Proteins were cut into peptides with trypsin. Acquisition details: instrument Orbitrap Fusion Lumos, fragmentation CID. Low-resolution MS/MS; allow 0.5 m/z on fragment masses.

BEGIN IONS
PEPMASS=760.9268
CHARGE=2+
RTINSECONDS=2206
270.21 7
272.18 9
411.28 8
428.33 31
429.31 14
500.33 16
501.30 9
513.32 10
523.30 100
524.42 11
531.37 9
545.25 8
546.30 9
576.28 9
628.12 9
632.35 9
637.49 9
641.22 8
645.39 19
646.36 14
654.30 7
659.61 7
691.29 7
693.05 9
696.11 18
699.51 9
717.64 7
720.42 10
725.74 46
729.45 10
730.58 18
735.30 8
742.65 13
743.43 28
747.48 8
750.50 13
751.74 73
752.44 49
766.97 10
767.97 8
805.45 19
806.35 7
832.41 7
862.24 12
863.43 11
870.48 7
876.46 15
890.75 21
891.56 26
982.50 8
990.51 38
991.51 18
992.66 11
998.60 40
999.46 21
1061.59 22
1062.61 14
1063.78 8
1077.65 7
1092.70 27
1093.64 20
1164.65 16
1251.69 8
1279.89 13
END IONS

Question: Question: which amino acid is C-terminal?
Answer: R (arginine).

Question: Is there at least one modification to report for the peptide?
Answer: Negative.

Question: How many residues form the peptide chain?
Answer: Residues: 14.

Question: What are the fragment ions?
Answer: 272.18 is y2, 523.30 is y5, 750.50 is y7, 1164.65 is y11, 1279.89 is y12, 998.60 is b9, 641.22 is b6-17, 1077.65 is b10-18, 751.74 is precursor-18^2, 524.42 is y5+i, 999.46 is b9+i

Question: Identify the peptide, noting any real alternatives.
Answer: KIDTAEINIPPGPR
P(correct): 0.98
Alternative assignments: none found

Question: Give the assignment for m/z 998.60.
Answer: The peak at m/z 998.60 comes from b9, that is, the first 9 residues (KIDTAEINI), charge 1+.